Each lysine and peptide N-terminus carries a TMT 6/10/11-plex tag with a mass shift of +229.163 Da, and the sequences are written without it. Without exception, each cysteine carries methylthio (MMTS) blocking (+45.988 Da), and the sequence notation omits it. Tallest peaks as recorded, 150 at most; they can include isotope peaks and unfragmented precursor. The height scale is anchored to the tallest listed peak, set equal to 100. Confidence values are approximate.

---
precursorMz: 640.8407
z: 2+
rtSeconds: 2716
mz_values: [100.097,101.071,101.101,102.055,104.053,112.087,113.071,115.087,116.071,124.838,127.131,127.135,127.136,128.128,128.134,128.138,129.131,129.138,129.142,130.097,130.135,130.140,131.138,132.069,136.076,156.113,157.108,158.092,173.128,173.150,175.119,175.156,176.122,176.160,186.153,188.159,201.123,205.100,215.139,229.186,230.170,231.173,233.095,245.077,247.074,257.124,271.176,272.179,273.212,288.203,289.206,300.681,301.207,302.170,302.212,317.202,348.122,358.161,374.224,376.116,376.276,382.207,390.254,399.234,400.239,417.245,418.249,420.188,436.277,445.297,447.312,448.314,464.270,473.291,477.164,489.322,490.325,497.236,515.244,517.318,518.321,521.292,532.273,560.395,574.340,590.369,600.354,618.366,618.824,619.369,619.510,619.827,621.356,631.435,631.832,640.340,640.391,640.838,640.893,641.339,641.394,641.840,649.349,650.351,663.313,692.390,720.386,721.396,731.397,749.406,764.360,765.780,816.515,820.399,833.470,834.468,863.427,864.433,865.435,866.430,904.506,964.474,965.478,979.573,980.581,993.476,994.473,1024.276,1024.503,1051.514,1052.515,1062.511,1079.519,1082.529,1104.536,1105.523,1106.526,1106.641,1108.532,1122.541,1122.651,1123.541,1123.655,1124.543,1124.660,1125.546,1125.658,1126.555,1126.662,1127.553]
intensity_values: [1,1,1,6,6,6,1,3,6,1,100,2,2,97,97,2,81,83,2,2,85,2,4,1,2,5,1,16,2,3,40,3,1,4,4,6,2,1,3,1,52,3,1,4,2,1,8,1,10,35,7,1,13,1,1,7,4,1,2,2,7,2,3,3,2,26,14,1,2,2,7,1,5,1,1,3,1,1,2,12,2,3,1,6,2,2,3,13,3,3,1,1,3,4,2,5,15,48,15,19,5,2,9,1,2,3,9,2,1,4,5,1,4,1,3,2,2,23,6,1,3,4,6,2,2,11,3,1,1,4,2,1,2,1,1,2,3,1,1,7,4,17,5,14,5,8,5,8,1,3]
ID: STVTMDELR
Est. probability: 0.99
Chemical formula: C50[13C]4H94N13[15N]O19S
Theoretical neutral mass: 1279.6645 Da
Share of listed intensity explained: 76%
Bond coverage: 8 of 8
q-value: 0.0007
Protein match: F-actin cross-linking protein (ACTN2, G1TEM1)
Protein's organism: Oryctolagus cuniculus
Measured neutral mass: 1279.667 Da
Termini: one end was not made by the enzyme
Residues whose order the peaks leave open: none
Ion assignments:
102.06,imm E
104.05,imm M
112.09,imm R-NH3
127.13,reporter ion
127.14,reporter ion
127.14,reporter ion
128.13,reporter ion
128.13,reporter ion
128.14,reporter ion
129.13,reporter ion
129.14,reporter ion
129.14,reporter ion
130.14,reporter ion
130.14,reporter ion
131.14,reporter ion
157.11,y1-H2O
158.09,y1-NH3
173.13,int TV-CO
175.12,y1
176.12,y1 iso1
201.12,int TV
205.10,int TM-CO
230.17,intact tag
231.17,intact tag iso1
233.10,int TM
245.08,int DE
247.07,int MD
271.18,y2-NH3
272.18,y2-NH3 iso1
288.20,y2
289.21,y2 iso1
302.17,int TVT
317.20,b1
348.12,int TMD
358.16,int DEL
376.12,int MDE
390.25,a2
399.23,y3-H2O
417.25,y3
418.25,y3 iso1
477.16,int TMDE
489.32,a3
490.33,a3 iso1
515.24,y4-NH3
517.32,b3
518.32,b3 iso1
532.27,y4
590.37,a4
600.35,b4-H2O
618.37,b4
619.37,b4 iso1
631.83,precursor-H2O++
640.84,precursor++
641.34,precursor++ iso1
641.84,precursor++ iso2
663.31,y5
731.40,b5-H2O
749.41,b5
764.36,y6
863.43,y7
864.43,b6
865.44,b6 iso1
964.47,y8
965.48,a7
993.48,b7
994.47,b7 iso1

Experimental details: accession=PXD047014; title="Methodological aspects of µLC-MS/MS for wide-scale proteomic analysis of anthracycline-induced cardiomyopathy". The sample was obtained from Oryctolagus cuniculus. Conditions of this sample: strain: New Zealand White; material: left ventricular myocardium; tmt channels: daunorubicin-treated and saline control, 3 animals each. Digested with trypsin. Acquisition: HCD on Q Exactive.